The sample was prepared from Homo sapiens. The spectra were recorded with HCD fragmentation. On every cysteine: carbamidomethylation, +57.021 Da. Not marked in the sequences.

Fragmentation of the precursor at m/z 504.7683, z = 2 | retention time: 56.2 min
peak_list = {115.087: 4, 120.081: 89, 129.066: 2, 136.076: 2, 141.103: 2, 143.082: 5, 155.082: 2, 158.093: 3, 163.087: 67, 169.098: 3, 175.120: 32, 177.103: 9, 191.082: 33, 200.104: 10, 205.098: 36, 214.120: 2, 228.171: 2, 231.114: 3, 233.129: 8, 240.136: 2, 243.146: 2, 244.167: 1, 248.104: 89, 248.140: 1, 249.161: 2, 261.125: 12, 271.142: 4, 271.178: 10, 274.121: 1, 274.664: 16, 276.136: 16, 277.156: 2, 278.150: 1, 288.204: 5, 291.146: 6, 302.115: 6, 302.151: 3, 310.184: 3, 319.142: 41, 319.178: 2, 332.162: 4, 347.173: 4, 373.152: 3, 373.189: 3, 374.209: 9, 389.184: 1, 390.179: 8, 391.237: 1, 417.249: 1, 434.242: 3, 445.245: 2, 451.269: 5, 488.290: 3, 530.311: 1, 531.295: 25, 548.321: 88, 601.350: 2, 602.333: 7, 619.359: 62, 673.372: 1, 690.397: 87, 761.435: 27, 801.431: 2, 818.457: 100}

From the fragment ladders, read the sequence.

The 2+ precursor ion, m/z 504.7683, has neutral mass 1007.522 Da.

y ions in order from the C-terminus, measured from water plus a proton (19.018):
y1 175.120: +156.102 = R
y2 288.204: +113.084 = L/I
y3 451.269: +163.065 = Y
y4 548.321: +97.052 = P
y5 619.359: +71.038 = A
y6 690.397: +71.038 = A
y7 761.435: +71.038 = A
y8 818.457: +57.022 = G
From the final y ion to the full peptide (MH+): 190.07 = F with the terminal +43.01

b series (read from the N-terminus; start 1.007, a proton):
b1 191.082: +190.075 = F with the terminal +43.01
b2 248.104: +57.022 = G
b3 319.142: +71.038 = A
b4 390.179: +71.037 = A

The peptide in the match is [Carbamyl]-FGAAAPYLR, at 1007.519 Da by calculation. Note that the steps do not separate L from I.

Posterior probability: 99%
Peak assignments:
y1 175.120
y2 288.204
y3 451.269
y4 548.321
y4++ 274.664
y5 619.359
y5++ 310.184
y6 690.397
y7 761.435
y8 818.457
b1 191.082
b2 248.104
b3 319.142
b4 390.179
y1-NH3 158.093
y2-NH3 271.178
y3-NH3 434.242
y4-H2O 530.311
y4-NH3 531.295
y5-NH3 602.333
y6-NH3 673.372
y8-NH3 801.431
a1 163.087
a3 291.146
internal AA-CO 115.087
internal GA 129.066
internal AP-CO 141.103
internal AA 143.082
internal AP 169.098
internal GAA 200.104
internal AAA 214.120
internal PY-CO 233.129
internal AAP 240.136
internal YL-CO 249.161
internal PY 261.125
internal GAAA 271.142
internal YL 277.156
internal APY 332.162
internal PYL 374.209
internal APYL 445.245
immonium F 120.081
immonium Y 136.076